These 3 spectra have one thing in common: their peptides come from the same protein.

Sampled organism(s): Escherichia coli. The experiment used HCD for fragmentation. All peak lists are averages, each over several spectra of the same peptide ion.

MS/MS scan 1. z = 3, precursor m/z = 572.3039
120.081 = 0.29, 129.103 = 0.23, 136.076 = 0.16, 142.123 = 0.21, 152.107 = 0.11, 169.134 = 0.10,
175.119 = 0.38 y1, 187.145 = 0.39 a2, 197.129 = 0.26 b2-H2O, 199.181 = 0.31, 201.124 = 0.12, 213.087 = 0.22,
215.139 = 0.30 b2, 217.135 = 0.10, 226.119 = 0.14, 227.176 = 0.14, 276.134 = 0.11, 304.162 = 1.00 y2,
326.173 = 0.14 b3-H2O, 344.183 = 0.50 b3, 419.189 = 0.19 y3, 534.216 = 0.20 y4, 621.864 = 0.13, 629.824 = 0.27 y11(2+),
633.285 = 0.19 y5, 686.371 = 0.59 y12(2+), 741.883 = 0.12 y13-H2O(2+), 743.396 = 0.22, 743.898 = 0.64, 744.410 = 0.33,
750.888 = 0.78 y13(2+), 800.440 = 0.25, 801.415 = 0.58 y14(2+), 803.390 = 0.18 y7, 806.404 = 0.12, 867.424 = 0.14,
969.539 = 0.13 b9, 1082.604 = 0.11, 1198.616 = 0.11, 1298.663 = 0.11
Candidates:
* LTEIGRELGLVDDER (prob. 99%)

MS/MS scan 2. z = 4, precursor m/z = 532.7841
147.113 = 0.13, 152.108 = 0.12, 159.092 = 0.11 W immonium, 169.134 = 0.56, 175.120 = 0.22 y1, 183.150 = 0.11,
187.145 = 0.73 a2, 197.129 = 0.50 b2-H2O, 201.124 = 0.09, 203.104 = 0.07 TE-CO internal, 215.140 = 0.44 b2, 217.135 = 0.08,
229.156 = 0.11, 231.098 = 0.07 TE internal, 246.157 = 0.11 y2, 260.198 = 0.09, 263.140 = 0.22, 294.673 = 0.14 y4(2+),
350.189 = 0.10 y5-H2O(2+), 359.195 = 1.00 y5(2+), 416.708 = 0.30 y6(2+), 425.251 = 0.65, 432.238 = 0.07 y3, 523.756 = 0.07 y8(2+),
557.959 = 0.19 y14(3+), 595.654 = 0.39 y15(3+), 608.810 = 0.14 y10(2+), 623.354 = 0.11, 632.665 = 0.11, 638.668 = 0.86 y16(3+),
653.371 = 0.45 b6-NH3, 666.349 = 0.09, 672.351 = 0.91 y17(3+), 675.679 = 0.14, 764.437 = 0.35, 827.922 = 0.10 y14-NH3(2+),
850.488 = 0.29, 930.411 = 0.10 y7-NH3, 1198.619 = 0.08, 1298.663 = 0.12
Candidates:
* LTEIGRELGLVDDERWAR (prob. 99%)

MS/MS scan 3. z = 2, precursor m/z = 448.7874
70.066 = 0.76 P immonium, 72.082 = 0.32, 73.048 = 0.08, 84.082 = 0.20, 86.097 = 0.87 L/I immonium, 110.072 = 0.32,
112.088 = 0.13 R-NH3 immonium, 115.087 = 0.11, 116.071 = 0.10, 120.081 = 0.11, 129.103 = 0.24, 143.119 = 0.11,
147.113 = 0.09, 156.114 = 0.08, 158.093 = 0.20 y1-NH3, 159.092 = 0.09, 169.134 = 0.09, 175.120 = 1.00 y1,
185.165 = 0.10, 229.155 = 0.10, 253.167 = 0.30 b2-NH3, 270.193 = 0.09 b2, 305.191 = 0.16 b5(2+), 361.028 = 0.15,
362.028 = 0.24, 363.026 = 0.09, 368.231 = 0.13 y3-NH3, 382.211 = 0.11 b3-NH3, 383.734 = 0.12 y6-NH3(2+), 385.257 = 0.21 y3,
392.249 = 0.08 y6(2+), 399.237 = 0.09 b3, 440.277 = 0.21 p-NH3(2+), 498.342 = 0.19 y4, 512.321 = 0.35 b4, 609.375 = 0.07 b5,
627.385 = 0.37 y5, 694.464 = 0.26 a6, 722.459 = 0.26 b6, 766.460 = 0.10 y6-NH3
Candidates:
* LRELPLR (prob. 99%)

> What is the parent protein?
tRNA uridine 5-carboxymethylaminomethyl modification enzyme MnmG (mnmG, P0A6U3).

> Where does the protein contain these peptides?
LRELPLR (187-193), LTEIGRELGLVDDER (448-462), LTEIGRELGLVDDERWAR (448-465).

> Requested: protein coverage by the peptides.
4% (25 of 629 residues).